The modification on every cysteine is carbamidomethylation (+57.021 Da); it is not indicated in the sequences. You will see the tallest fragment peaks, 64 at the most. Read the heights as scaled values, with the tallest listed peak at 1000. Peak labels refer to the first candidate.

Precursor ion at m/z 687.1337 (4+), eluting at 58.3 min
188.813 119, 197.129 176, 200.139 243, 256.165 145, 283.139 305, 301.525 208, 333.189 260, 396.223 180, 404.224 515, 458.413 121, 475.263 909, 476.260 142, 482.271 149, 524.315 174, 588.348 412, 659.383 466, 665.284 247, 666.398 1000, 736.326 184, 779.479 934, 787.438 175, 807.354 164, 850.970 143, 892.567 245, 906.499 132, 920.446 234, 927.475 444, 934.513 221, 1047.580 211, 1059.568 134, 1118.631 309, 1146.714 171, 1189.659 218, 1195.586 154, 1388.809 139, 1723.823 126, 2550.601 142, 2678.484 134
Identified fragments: 197.13 int(PV) | 200.14 int(AK) | 256.17 b3 | 283.14 int(PGQ) | 333.19 y3 | 396.22 int(PGQI) | 404.22 y4 | 475.26 y5 | 588.35 y6 | 659.38 y7 | 665.28 int(PVDSEH) | 666.40 b7 | 779.48 b8 | 787.44 y8 | 892.57 b9 | 906.50 b18(2+) | 927.48 y18(2+) | 934.51 y9 | 1047.58 y10 | 1118.63 y11 | 1189.66 y12
Best candidate: ALAKPGQIIPVDSEHAALFQALAAGTR [0.99]
Modified residues: none
Molecular formula: C123H201N35O36
Theoretical neutral mass: 2744.4973 Da
Matched intensity: 75%
Backbone bonds with an ion: 14 of 26
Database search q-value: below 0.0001
Observed mass: 2744.506 Da

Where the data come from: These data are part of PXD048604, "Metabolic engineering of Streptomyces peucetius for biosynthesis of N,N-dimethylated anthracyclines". The sample originates from Streptomyces peucetius subsp. caesius. Biomass lysed in SDS buffer, chloroform-methanol precipitation, RapiGest, DTT/iodoacetamide, trypsin digestion, StageTip C18 desalting; nanoLC (HSS T3 C18) on Q Exactive HF, positive DDA, MaxQuant LFQ. Protease for the digest: trypsin. Instrument: Q Exactive HF, HCD.